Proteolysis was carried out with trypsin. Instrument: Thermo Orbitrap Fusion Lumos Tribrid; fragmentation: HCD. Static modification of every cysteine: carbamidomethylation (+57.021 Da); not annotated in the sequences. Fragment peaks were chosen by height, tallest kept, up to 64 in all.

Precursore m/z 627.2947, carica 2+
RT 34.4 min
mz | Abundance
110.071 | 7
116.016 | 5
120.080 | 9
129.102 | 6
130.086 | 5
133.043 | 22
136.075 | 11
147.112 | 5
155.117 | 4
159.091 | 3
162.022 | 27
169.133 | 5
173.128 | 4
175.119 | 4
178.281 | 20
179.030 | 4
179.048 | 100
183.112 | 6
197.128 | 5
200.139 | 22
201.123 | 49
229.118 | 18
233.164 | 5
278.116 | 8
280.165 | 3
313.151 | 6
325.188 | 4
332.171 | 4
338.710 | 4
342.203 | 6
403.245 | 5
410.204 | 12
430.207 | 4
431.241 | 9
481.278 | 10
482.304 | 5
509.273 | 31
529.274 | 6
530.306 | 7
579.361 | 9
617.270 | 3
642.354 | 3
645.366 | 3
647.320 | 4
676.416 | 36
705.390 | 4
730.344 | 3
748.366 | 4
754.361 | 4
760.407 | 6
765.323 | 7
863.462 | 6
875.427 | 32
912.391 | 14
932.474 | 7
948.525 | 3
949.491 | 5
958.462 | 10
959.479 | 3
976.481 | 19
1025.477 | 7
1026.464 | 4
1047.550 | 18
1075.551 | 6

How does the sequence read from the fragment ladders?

Precursor m/z 627.2947, charge 2+, neutral mass 1252.575 Da.

Here is the y series, read from the C-terminus and starting from water plus a proton (19.018):
y1 179.048: +160.030 = C(+57.02)
y2 278.116: +99.068 = V
y(n) 765.323: +487.207 = a gap, left open
y(n) 912.391: +147.068 = F
y(n) 1025.477: +113.086 = L/I
Beyond the last y ion, up to the whole peptide (MH+): 228.11 = tentatively D + L/I, or E + V, or M + P, or N + N, order unknown

Reading the b ions from the N-terminus, with a proton (1.007) as the start:
b2 229.118: +228.111 = tentatively D + L/I, or E + V, or M + P, order unknown
b3 342.203: +113.085 = L/I
b5 645.366: +303.163 = tentatively F + R, order unknown
b6 760.407: +115.041 = D
b7 875.427: +115.020 = D
b8 976.481: +101.054 = T
b9 1075.551: +99.070 = V
How far from the last b ion to MH+ minus water? 160.02 = C(+57.02)

Joining the ladders at b 645.366 and y 765.323: 156.10 = R

The steps fix (228.111 Da)LFRDDTVC, where a mass stands for residues that they leave open. Read L as L or I.

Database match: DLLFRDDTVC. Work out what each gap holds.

DL accounts for the 228.111 gap (calc. 228.111).
The peptide's calculated mass is 1252.576 Da.

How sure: confident
Matched peaks:
  120.080 imm. F
  133.043 imm. C(cam)
  179.048 y1
  201.123 a2
  229.118 b2
  278.116 y2
  342.203 b3
  529.274 b9-H2O²⁺
  645.366 b5
  760.407 b6
  765.323 y6
  875.427 b7
  912.391 y7
  958.462 b8-H2O
  976.481 b8
  1025.477 y8
  1047.550 a9
  1075.551 b9